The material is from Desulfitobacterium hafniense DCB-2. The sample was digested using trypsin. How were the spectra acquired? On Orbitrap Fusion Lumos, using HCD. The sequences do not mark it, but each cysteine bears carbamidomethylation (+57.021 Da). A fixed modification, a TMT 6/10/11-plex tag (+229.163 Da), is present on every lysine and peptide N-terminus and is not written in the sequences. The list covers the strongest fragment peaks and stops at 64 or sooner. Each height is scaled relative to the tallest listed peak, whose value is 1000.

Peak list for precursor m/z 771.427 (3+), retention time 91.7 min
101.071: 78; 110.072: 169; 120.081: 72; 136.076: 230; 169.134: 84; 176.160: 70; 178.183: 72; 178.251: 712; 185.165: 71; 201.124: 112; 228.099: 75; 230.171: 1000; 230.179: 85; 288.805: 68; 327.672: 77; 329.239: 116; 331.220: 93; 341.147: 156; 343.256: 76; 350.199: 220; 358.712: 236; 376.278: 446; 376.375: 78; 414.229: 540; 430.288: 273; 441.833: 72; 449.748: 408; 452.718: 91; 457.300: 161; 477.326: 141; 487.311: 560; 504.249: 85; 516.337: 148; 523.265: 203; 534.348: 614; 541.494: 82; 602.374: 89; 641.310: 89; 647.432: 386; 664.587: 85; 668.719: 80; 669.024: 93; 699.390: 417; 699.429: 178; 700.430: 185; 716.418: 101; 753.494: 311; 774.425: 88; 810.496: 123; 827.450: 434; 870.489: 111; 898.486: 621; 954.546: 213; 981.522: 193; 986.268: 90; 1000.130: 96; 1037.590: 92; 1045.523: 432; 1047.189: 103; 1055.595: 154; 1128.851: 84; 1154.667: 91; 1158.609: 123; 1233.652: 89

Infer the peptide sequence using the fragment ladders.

Precursor: m/z 771.427; charge: 3+; neutral mass: 2311.259 Da.

y series from the C-terminal end, starting value H2O + H+ (19.018):
y1 376.278: +357.260 = K(+229.16)
y2 477.326: +101.048 = T
y3 534.348: +57.022 = G
y4 647.432: +113.084 = L/I
y5 810.496: +163.064 = Y
y7 954.546: +144.050 = possibly G + S
y8 1055.595: +101.049 = T
y9 1154.667: +99.072 = V
Final y -> MH+: 1157.60 = a stretch of undetermined residues

Reading the b ions from the N-terminus, with a proton (1.007) as the start:
b1 331.220: +330.213 = T with the terminal +229.16
b2 430.288: +99.068 = V
b3 487.311: +57.023 = G
b5 699.390: +212.079 = possibly D + P
b6 827.450: +128.060 = Q
b7 898.486: +71.036 = A
b8 1045.523: +147.037 = M(+15.99)
b9 1158.609: +113.086 = L/I

Together the steps give TVG<212.079>QAM(ox)LVT<144.050>YLGTK, with each open stretch written as its mass. Leu and Ile weigh the same, so both are written L.

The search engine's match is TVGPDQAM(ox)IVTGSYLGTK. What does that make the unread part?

Gap 212.079 -> PD (212.080)
Gap 144.050 -> GS (144.053)
The peptide's calculated mass is 2311.250 Da.

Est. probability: 99%
Labelled peaks: y1 = 376.278; y2 = 477.326; y3 = 534.348; y4 = 647.432; y5 = 810.496; y7 = 954.546; y8 = 1055.595; y9 = 1154.667; b1 = 331.220; b2 = 430.288; b3 = 487.311; b5 = 699.390; b6 = 827.450; b7 = 898.486; b8 = 1045.523; b9 = 1158.609; y3-H2O = 516.337; y8-H2O = 1037.590; b8-CH4SO = 981.522; a7 = 870.489; internal VT = 201.124; internal PDQ = 341.147; Imm-Q = 101.071; Imm-Y = 136.076; cleaved tag = 230.171